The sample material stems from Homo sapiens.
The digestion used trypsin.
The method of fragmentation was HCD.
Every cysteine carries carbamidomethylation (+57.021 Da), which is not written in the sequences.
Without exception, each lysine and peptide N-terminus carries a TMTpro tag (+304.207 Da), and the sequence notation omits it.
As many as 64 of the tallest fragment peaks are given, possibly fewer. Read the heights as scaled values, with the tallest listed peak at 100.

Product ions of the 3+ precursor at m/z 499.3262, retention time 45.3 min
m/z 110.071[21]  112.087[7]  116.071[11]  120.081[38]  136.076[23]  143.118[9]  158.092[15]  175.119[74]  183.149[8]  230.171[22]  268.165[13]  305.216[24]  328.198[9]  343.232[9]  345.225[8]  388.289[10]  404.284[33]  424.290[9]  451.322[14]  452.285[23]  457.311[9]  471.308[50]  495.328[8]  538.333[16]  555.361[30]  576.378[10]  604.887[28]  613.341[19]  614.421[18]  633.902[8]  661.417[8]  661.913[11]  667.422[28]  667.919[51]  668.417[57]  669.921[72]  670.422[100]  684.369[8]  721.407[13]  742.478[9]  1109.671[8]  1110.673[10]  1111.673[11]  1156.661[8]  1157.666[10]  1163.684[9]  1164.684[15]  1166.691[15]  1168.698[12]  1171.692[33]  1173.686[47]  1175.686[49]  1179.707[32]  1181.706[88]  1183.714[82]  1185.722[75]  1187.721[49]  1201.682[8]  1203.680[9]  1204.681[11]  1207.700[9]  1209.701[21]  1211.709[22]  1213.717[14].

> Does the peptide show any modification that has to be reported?
No, none to report.

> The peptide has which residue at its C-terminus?
Arginine, symbol R.

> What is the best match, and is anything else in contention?
FGKPLGIR (99%)

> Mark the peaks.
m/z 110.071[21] [unknown]  112.087[7] [R-NH3 immonium]  116.071[11] [unknown]  120.081[38] [F immonium]  136.076[23] [unknown]  143.118[9] [unknown]  158.092[15] [y1-NH3]  175.119[74] [y1]  183.149[8] [unknown]  230.171[22] [unknown]  268.165[13] [PLG internal]  305.216[24] [tag ion]  328.198[9] [y3-NH3]  343.232[9] [unknown]  345.225[8] [y3]  388.289[10] [unknown]  404.284[33] [unknown]  424.290[9] [a1]  451.322[14] [unknown]  452.285[23] [b1]  457.311[9] [unknown]  471.308[50] [b3++]  495.328[8] [unknown]  538.333[16] [y5-NH3]  555.361[30] [y5]  576.378[10] [b5++]  604.887[28] [b6++]  613.341[19] [unknown]  614.421[18] [unknown]  633.902[8] [unknown]  661.417[8] [unknown]  661.913[11] [unknown]  667.422[28] [unknown]  667.919[51] [unknown]  668.417[57] [unknown]  669.921[72] [unknown]  670.422[100] [unknown]  684.369[8] [unknown]  721.407[13] [unknown]  742.478[9] [unknown]  1109.671[8] [unknown]  1110.673[10] [unknown]  1111.673[11] [unknown]  1156.661[8] [unknown]  1157.666[10] [unknown]  1163.684[9] [unknown]  1164.684[15] [unknown]  1166.691[15] [unknown]  1168.698[12] [unknown]  1171.692[33] [unknown]  1173.686[47] [unknown]  1175.686[49] [unknown]  1179.707[32] [unknown]  1181.706[88] [unknown]  1183.714[82] [unknown]  1185.722[75] [unknown]  1187.721[49] [unknown]  1201.682[8] [unknown]  1203.680[9] [unknown]  1204.681[11] [unknown]  1207.700[9] [unknown]  1209.701[21] [unknown]  1211.709[22] [unknown]  1213.717[14] [unknown].

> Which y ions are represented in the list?
y1, y3 and y5.

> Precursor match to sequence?
Using the theoretical m/z of 499.3250, one obtains an error of +2.4 ppm.